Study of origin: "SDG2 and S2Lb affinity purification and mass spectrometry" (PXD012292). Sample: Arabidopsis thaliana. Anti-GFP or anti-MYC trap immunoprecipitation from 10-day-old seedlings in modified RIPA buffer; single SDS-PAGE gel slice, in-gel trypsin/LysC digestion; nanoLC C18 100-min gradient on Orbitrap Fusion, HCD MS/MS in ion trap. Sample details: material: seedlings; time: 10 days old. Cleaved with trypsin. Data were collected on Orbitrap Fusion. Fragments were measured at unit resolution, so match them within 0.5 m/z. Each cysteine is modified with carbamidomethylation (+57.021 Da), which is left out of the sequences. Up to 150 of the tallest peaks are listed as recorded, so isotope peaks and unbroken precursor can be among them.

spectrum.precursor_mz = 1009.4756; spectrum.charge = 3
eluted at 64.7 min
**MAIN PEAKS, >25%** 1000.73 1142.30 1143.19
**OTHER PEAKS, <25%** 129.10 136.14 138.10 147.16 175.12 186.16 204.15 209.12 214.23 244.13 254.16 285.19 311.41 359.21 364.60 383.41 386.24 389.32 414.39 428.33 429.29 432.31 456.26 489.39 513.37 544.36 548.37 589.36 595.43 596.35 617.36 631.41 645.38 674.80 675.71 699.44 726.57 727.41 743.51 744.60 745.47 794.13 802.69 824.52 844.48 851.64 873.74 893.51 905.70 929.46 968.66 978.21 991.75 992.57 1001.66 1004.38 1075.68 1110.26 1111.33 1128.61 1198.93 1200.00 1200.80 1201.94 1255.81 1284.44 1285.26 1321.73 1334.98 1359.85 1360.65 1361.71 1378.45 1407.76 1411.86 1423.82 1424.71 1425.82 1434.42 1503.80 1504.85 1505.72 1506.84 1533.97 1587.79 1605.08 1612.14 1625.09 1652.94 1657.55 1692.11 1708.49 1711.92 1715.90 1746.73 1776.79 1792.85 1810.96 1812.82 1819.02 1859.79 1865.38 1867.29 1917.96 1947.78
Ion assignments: y(1) 175.12 | y(16)++ 824.52 | y(21)++ 1142.30 | y(22)++ 1198.93 | y(23)++ 1255.81 | y(24)++ 1284.44 | b(7) 631.41 | b(17) 1776.79 | b(13)-H2O 1361.71 | a(3) 244.13 | b(19)-H2O++ or b(19)-NH3++ 1004.38 | y(25)++ or b(26)++ 1334.98
Sequence: ASLSTGNIPEM[Oxidation]FDGRPSFTEGSGLEASPR 90%
Mods: oxidation on M11
Precursor error: -1.2 ppm
Matched intensity: 24%
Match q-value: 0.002
Precursor neutral mass: 3025.405 Da